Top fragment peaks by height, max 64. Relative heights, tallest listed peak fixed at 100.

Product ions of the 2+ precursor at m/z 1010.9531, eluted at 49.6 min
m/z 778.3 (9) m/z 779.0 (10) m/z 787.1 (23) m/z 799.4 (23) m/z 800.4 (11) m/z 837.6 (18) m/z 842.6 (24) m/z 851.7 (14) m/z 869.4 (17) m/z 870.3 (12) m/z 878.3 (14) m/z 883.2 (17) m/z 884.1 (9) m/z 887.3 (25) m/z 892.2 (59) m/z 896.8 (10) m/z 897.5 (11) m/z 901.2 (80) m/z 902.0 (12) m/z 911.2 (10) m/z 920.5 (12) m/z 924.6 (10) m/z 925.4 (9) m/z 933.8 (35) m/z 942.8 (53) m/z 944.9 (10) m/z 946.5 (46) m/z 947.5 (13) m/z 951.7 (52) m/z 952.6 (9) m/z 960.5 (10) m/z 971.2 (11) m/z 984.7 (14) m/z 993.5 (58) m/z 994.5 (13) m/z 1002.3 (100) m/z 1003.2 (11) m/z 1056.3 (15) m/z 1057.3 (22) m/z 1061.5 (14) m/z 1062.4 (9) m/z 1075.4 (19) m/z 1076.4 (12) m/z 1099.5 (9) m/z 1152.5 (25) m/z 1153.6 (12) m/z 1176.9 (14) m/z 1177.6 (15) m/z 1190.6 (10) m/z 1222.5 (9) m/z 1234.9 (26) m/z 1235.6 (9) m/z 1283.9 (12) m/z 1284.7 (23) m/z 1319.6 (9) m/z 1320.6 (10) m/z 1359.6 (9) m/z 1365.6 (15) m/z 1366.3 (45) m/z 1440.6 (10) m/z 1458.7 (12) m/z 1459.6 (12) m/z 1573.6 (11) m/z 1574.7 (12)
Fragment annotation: y7 at 799.4; y8 at 946.5; y9 at 1061.5; y10 at 1190.6; y11 at 1319.6; b8 at 960.5; b9 at 1075.4; b10 at 1222.5; b11 at 1359.6; b12 at 1458.7; b13 at 1573.6; b15++ at 901.2; b16++ at 951.7; b9-H2O at 1057.3; b12-H2O at 1440.6; precursor-H2O++ at 1002.3; y7 isotope at 800.4; y8 isotope at 947.5; y9 isotope at 1062.4; b9 isotope at 1076.4; b12 isotope at 1459.6; b13 isotope at 1574.7
Candidate sequences:
- EVKDTEEEDFHVDQVTT [0.99]
Mods: none
Molecular formula: C85H129N21O36
Theoretical neutral mass: 2019.8909 Da
Intensity explained: 40%
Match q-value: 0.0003
Protein's organism: Homo sapiens
Precursor neutral mass: 2019.892 Da
Order not fixed by the main ion series: E1-E6, Q14-V15

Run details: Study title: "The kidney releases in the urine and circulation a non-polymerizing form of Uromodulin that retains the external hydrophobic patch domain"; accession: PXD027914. Biological source: Homo sapiens. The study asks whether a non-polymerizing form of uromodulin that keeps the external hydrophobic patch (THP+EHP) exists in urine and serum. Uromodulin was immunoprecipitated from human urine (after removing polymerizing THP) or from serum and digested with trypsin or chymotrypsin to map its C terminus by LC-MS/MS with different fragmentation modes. The proteins had been digested by chymotrypsin. The spectra were recorded with CID fragmentation. Fragments were measured at unit resolution, so match them within 0.5 m/z.